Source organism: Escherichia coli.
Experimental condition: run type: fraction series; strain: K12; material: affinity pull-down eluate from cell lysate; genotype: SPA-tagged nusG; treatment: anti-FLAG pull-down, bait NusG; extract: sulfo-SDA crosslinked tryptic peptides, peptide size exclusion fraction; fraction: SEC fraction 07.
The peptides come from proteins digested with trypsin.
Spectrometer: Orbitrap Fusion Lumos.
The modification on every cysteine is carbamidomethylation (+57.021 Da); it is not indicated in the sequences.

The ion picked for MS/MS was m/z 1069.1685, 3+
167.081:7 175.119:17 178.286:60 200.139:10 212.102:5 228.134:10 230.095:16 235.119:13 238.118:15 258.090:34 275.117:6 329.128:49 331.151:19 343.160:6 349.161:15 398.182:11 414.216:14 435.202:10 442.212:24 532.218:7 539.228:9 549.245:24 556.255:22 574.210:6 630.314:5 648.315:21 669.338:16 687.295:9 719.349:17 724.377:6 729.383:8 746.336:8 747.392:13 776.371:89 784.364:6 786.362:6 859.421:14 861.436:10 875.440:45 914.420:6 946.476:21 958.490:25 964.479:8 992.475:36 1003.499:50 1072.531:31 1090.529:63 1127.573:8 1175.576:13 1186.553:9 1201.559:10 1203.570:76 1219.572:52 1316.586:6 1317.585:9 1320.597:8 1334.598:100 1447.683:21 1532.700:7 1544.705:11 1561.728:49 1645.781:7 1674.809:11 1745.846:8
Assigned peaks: [(175.119, "y1"), (435.202, "y3"), (549.245, "y4"), (648.315, "y5"), (719.349, "y6"), (776.371, "y7"), (875.440, "y8"), (946.476, "y9"), (1003.499, "y10"), (1090.529, "y11"), (1219.572, "y12"), (1334.598, "y13"), (1447.683, "y14"), (1561.728, "y15"), (1674.809, "y16"), (1745.846, "y17"), (212.102, "b2"), (349.161, "b3"), (746.336, "b6"), (859.421, "b7"), (958.490, "b8"), (1072.531, "b10"), (1203.570, "b11"), (532.218, "y4-NH3"), (1201.559, "y12-H2O"), (1316.586, "y13-H2O"), (1544.705, "y15-NH3"), (331.151, "b3-H2O"), (1186.553, "b11-NH3"), (1175.576, "a11"), (200.139, "internal IN-CO"), (228.134, "internal IN"), (230.095, "internal PC-CO"), (235.119, "internal PH"), (258.090, "internal PC"), (329.128, "internal PCA"), (343.160, "internal NID"), (398.182, "internal PNW"), (414.216, "internal NWI"), (442.212, "internal PCAI"), (556.255, "internal PCAIN"), (669.338, "internal PCAINI"), (1317.585, "y13-H2O iso1")]
Shortlist:
1) NPHPNWIVGGMPCAINIDESGAVGAVNMER - very strong, 99%
Intensity explained: 81% | From protein: Hydrogenase-1 large chain (hyaB, P0ACD8) | Location: 227-256 | Organism: Escherichia coli | Residues whose order the peaks leave open: N1-P2, P4-W6, P12-C13, M28-E29